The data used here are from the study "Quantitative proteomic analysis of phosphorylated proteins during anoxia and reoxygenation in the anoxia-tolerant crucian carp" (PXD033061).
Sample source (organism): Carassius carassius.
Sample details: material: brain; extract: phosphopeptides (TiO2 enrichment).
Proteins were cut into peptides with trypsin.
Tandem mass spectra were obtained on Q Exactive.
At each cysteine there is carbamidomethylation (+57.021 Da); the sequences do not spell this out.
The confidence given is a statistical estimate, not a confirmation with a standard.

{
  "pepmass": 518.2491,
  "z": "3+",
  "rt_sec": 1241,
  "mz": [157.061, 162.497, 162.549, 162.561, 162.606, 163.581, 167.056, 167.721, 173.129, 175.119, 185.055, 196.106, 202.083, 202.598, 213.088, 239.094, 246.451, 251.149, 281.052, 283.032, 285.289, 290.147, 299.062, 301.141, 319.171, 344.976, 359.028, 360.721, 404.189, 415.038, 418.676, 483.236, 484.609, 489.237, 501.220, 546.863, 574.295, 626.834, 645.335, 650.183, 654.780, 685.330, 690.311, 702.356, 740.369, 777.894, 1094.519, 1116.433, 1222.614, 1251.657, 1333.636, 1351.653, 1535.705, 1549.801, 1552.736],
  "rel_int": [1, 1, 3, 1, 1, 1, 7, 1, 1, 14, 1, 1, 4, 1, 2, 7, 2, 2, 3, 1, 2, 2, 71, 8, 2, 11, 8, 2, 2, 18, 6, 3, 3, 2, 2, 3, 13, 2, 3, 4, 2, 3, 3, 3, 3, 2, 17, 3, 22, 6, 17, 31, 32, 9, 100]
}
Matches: {"SNEKEQLQGLNDR + a sodium ion in place of a proton (+21.982 Da) (site open)": "90%"}
Neutral mass: 1551.725 Da
Ion assignments:
mz,ion
175.119,y1 +R
290.147,y2 +D
404.189,y3 +N
202.598,y3++
574.295,y5 +GL
702.356,y6 +Q
1094.519,y9 +E[+21.9819]QL
1222.614,y10 +K
1351.653,y11 +E
489.237,y12+++ +N
202.083,b2 +SN
685.330,y6-NH3
185.055,b2-NH3
1552.736,p